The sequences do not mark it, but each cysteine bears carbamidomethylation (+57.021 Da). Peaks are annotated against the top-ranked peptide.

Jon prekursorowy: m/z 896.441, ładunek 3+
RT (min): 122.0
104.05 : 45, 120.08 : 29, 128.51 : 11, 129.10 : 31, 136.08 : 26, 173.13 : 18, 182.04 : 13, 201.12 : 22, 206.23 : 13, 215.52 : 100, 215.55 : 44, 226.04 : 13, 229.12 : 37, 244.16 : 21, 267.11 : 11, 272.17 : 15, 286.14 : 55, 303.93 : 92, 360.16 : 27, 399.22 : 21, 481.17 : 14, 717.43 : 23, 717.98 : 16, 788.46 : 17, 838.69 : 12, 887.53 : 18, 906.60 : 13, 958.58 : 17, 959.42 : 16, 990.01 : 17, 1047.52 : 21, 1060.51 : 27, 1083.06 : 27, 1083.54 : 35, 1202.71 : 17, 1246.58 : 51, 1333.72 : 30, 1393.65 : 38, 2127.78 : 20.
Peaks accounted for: 244.16 = y2, 717.43 = y6, 788.46 = y7, 887.53 = y8, 958.58 = y9, 1202.71 = y11, 1333.72 = y12, 990.01 = y18++, 1047.52 = y19++, 1083.06 = y20++, 229.12 = b2, 360.16 = b3, 129.10 = y1-H2O, 201.12 = a2, 481.17 = internal-DMYA, 104.05 = immonium M, 120.08 = immonium F, 136.08 = immonium Y
Interpretation: IDMYADGTQDLMMMIAVAPFKTPK
Conf.: 99%
Lower-ranked matches: none found
Theoretical neutral mass: 2686.2879 Da; Intensity explained: 41%; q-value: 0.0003; Neutral mass: 2686.301 Da; Residues the ladder does not order: I1-D2, G7-M12, M14-I15, P19-T22, P23-K24

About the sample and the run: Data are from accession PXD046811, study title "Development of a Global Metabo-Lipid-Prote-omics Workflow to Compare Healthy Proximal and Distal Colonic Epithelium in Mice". Sampled organism(s): Mus musculus. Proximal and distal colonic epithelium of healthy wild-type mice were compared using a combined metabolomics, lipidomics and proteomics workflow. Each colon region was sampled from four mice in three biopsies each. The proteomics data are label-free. Sample conditions: genotype: wild type; health: healthy. The proteins had been digested by trypsin. Spectra were acquired by HCD fragmentation; the instrument was Q Exactive HF-X.